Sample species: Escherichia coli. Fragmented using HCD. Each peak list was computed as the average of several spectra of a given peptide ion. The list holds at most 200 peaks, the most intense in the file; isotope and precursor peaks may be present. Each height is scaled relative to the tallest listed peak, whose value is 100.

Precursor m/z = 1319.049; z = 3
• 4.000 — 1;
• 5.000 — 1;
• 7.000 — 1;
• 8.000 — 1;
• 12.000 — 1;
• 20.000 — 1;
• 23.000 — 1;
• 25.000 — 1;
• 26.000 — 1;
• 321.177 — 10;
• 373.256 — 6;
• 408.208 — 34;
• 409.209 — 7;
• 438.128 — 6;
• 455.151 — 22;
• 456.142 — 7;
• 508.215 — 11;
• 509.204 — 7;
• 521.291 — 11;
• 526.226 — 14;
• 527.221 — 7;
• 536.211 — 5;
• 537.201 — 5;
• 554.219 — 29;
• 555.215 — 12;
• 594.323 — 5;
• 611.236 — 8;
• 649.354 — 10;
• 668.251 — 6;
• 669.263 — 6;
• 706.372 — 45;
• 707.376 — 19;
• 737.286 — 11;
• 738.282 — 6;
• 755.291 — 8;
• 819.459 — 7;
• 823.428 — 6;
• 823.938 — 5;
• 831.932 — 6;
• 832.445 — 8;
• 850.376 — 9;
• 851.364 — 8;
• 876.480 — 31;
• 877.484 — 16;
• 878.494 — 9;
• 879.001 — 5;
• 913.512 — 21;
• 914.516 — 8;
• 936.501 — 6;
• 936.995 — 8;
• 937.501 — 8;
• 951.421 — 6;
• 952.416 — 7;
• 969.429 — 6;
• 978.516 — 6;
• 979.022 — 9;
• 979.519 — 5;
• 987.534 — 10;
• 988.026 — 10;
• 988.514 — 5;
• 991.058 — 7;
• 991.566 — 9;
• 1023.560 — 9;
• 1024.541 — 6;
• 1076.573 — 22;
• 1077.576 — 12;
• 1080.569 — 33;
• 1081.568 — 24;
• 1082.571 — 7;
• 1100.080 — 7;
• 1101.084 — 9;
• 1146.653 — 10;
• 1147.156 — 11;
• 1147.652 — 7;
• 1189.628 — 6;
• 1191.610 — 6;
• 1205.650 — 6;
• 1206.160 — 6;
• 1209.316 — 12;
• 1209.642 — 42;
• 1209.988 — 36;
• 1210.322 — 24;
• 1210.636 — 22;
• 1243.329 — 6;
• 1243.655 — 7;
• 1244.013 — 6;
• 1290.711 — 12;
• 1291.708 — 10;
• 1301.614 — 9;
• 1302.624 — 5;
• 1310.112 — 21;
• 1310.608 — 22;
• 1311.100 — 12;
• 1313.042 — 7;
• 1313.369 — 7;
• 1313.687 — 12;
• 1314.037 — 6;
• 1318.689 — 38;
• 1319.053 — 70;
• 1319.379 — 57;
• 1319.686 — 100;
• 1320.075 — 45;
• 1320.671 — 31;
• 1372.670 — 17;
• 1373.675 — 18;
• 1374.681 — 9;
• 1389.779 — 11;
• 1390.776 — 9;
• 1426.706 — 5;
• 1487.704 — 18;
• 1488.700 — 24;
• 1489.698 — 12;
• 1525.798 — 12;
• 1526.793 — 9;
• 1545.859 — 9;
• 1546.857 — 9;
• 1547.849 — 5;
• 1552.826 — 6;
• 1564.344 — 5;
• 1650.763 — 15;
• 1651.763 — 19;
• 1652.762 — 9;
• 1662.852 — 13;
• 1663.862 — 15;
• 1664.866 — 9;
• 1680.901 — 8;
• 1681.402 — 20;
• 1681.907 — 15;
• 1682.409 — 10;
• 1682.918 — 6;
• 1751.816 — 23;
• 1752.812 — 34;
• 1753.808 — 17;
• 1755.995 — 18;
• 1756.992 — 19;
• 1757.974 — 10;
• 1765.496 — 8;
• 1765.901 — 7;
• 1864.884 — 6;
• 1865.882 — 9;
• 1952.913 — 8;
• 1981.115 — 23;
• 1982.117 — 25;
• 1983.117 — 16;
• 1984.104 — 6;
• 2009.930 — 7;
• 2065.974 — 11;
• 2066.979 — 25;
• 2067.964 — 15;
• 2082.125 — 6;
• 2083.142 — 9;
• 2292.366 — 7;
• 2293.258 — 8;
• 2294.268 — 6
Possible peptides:
#1 LNTPPAPHGEGELIVHPITPQ(+0.98)PIGVVTIYPGISADVVR (prob. 0.90)
PTMs: deamidation on Q21 | Molecular formula: C181H288N46O53 | Monoisotopic mass: 3954.1255 Da | Explained intensity: 36% | Backbone bonds with an ion: 18 of 37 | Protein: L-asparaginase 1 (ansA, P0A962) | Location: 190-227
Ion assignments:
y3: 373.256
b6: 594.323
b16-NH3²⁺: 823.428
b16-NH3²⁺ M+1: 823.938
b16²⁺: 831.932
b16²⁺ M+1: 832.445
y9: 913.512
y9 M+1: 914.516
b18²⁺: 936.995
b18²⁺ M+1: 937.501
b19-H2O²⁺: 978.516
b19-NH3²⁺: 979.022
b19-NH3²⁺ M+1: 979.519
b19²⁺: 987.534
b19²⁺ M+1: 988.026
b19²⁺ M+2: 988.514
y10: 1076.573
y10 M+1: 1077.576
y11: 1189.628
b23²⁺: 1205.650
b23²⁺ M+1: 1206.160
y35³⁺: 1209.642
y35³⁺ M+1: 1209.988
y35³⁺ M+2: 1210.322
y36³⁺: 1243.329
y36³⁺ M+1: 1243.655
y12: 1290.711
y12 M+1: 1291.708
parent-H2O³⁺: 1313.042
parent-H2O³⁺ M+1: 1313.369
parent-H2O³⁺ M+2: 1313.687
parent-H2O³⁺ M+3: 1314.037
parent³⁺: 1319.053
parent³⁺ M+1: 1319.379
y13: 1389.779
y13 M+1: 1390.776
b14: 1426.706
b15: 1525.798
b15 M+1: 1526.793
y15: 1545.859
y15 M+1: 1546.857
y15 M+2: 1547.849
y30²⁺: 1564.344
b16: 1662.852
b16 M+1: 1663.862
b16 M+2: 1664.866
y32²⁺: 1681.402
y32²⁺ M+1: 1681.907
y32²⁺ M+2: 1682.409
y32²⁺ M+3: 1682.918
y17: 1755.995
y17 M+1: 1756.992
y17 M+2: 1757.974
y34²⁺: 1765.496
y20: 2083.142
y22: 2293.258
y22 M+1: 2294.268